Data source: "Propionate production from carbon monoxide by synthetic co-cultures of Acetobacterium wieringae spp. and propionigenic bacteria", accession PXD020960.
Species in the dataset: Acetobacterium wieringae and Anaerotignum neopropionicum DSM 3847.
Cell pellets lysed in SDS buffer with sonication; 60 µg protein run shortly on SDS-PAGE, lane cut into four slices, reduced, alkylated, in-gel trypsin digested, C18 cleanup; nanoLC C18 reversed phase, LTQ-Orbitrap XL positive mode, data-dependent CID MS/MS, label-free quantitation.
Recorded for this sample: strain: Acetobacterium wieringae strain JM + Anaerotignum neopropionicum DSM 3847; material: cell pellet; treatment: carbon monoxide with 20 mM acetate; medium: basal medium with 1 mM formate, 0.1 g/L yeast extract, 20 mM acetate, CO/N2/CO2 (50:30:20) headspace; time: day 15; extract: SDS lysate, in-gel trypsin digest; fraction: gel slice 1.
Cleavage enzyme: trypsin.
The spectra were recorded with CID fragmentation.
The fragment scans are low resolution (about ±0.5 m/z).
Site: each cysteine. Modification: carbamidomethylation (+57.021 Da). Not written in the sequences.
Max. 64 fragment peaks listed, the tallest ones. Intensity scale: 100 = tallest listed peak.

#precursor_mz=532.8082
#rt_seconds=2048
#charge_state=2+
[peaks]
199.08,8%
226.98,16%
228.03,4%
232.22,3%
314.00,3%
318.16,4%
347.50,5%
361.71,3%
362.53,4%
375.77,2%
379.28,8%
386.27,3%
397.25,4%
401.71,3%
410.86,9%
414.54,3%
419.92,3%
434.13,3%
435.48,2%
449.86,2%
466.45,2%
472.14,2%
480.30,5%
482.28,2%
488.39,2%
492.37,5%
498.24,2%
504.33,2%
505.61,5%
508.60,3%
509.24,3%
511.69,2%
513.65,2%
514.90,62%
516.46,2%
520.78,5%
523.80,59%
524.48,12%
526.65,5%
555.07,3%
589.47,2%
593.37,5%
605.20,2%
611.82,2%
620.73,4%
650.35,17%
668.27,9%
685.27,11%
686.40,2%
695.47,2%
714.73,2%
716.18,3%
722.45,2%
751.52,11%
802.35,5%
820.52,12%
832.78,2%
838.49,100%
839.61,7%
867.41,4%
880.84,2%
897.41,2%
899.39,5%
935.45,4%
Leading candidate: ILSTGTLFGR (0.99)
Chemical formula: C48H81N13O14
Precursor mass error: -0.7 ppm
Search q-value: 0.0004
Peak identities:
232.22  y2+
379.28  y3+
397.25  b4-H2O+
410.86  y8-H2O++
492.37  y4+
523.80  p-H2O++
593.37  y5+
650.35  y6+
751.52  y7+
820.52  y8-H2O+
838.49  y8+
839.61  y8+ iso1